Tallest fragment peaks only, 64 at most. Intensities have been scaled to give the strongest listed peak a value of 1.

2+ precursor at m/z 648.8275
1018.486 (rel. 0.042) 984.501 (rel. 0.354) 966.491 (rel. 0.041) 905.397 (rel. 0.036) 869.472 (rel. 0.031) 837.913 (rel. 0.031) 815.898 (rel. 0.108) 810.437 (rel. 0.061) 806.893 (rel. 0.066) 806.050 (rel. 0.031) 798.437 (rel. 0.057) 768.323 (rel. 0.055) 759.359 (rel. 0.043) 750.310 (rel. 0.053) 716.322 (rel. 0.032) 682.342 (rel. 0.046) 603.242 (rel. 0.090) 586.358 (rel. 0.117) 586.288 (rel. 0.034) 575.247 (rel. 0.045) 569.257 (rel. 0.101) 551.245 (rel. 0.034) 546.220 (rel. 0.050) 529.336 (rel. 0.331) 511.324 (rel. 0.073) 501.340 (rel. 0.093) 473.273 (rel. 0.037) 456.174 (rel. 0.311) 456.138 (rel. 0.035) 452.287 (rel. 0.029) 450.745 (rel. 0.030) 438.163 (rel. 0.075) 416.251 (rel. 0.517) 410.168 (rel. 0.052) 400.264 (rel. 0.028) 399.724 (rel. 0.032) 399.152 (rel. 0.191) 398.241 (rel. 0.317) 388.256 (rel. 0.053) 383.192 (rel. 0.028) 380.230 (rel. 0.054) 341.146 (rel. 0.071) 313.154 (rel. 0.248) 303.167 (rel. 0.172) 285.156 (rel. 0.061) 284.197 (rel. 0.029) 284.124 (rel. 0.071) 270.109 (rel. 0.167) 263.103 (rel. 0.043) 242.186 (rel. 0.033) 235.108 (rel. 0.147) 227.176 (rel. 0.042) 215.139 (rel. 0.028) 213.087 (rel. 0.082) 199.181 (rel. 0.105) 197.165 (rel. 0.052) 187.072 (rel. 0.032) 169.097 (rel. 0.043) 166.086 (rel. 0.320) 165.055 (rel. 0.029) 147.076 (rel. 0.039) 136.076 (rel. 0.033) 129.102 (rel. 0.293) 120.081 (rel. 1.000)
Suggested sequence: SSKIIGPDADFF
Match confidence: 99%
Calculated monoisotopic mass: 1295.6398 Da; Error: +0.5 ppm; From protein: T-complex protein 1 subunit alpha (cct-1, P41988); Residues: 161-172; Organism: Caenorhabditis elegans; Precursor neutral mass: 1295.640 Da; Residues whose order the peaks leave open: S1-K3, P7-D8
Peak annotations:
- y(1), 166.09
- y(2), 313.15
- y(7), 768.32
- b(3), 303.17
- b(4), 416.25
- b(5), 529.34
- b(6), 586.36
- b(8), 798.44
- b(8)(2+), 399.72
- b(9), 869.47
- b(10), 984.50
- y(3)-18, 410.17
- y(7)-18, 750.31
- b(3)-18, 285.16
- b(4)-18, 398.24
- b(5)-18, 511.32
- b(10)-18, 966.49
- a(2), 147.08
- a(4), 388.26
- a(5), 501.34
- int(DA), 187.07
- int(II-28), 199.18
- int(PD), 213.09
- int(II), 227.18
- int(DF-28), 235.11
- int(KI), 242.19
- int(DF), 263.10
- int(GPD), 270.11
- int(PDA), 284.12
- int(IIG), 284.20
- int(GPDA), 341.15
- int(IGPD), 383.19
- int(PDAD), 399.15
- int(PDADF), 546.22
- imm(F), 120.08

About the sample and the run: The material is from Caenorhabditis elegans. Conditions of this sample: strain: syp-4::ha(ie29); gfp::cosa-1(meIs8); genotype: HA-tagged SYP-4, GFP-tagged COSA-1; material: meiotic nuclei from germline; time: young adult (48 hours after L1); medium: peptone-enriched nematode growth medium with E. coli OP50; treatment: bait: anti-HA antibody (SYP-4::HA); extract: anti-HA immunoprecipitation, in-gel digestion. Protein digestion was performed with chymotrypsin.